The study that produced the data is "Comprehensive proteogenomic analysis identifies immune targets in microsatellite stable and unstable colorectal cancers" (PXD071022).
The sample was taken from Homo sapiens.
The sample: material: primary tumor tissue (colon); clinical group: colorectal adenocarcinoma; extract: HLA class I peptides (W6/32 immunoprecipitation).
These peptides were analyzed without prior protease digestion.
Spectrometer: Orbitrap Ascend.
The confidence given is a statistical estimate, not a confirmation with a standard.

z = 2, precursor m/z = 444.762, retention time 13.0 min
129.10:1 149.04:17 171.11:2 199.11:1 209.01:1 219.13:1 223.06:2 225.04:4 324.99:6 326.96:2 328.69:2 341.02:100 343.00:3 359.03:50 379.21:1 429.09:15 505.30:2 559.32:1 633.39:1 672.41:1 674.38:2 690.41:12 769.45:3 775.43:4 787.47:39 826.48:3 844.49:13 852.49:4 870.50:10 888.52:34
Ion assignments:
219.13,y2 +SL
505.30,y5 +KGT
633.39,y6 +K
690.41,y7 +G
787.47,y8 +P
199.11,b2 +TP
379.21,b8(2+)
672.41,y7-H2O
769.45,y8-H2O
171.11,a2
888.52,precursor
Proposed peptide: TPGKKGTSL [almost certain]
Chemical formula: C38H69N11O13 | Calculated mass: 887.5076 Da | Cleavages seen: 6 of 8 | Protein match: NHL repeat-containing protein 3 (NHLRC3, Q5JS37) | Residues: 150-158 | Protein's organism: Homo sapiens | Precursor neutral mass: 887.509 Da